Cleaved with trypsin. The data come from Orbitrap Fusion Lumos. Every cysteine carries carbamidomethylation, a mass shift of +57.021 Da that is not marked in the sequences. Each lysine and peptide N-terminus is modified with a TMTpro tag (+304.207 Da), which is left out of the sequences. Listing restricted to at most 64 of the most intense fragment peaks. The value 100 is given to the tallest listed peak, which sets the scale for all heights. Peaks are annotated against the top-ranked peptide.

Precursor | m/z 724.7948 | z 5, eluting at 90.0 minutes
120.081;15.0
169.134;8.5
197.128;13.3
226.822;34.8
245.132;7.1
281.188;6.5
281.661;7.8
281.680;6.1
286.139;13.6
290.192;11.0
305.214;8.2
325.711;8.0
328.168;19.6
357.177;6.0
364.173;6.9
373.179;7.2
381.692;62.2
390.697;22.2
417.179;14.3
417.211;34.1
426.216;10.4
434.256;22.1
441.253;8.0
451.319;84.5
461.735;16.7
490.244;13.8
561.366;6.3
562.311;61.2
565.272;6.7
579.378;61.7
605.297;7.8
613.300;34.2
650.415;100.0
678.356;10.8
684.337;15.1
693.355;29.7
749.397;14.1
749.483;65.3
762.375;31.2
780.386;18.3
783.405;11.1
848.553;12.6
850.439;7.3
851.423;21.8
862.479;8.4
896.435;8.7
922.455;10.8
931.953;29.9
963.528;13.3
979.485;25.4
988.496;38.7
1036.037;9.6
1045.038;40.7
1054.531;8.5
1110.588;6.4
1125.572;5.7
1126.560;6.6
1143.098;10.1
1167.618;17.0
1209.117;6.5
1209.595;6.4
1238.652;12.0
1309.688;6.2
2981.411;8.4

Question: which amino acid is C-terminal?
K, that is, lysine.

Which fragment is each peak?
  451.319 y1+ +K
  579.378 y2+ +Q
  290.192 y2++
  650.415 y3+ +A
  325.711 y3++
  749.483 y4+ +V
  848.553 y5+ +V
  434.256 b1+ +E
  562.311 b2+ +Q
  693.355 b3+ +M
  780.386 b4+ +S
  851.423 b5+ +A
  922.455 b6+ +A
  979.485 b7+ +G
  1126.560 b8+ +F
  896.435 b15++
  931.953 b16++ +A
  988.496 b17++ +I
  1045.038 b18++ +I
  1143.098 b20++ +PV
  561.366 y2-H2O+
  281.680 y2-NH3++
  762.375 b4-H2O+
  1209.595 b9-H2O+
  1036.037 b18-H2O++
  169.134 int PV-CO
  197.128 int PV
  245.132 int ML
  286.139 int LGD
  328.168 int PVM
  357.177 int LGDA
  417.179 int MLGD
  441.253 int IPVM
  613.300 int PVMLGD
  120.081 F immonium
  305.214 whole tag

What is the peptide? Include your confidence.
EQMSAAGFTLAGADHAIIPVMLGDAVVAQK (99%)

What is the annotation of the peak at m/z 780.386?
Identity of m/z 780.386: b4+ - the first 4 residues (EQMS), charge 1+.

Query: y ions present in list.
y1, y2, y3, y4 and y5.

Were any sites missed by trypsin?
None were missed.

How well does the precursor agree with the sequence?
Since the calculated m/z is 724.7953, the error works out to -0.6 ppm.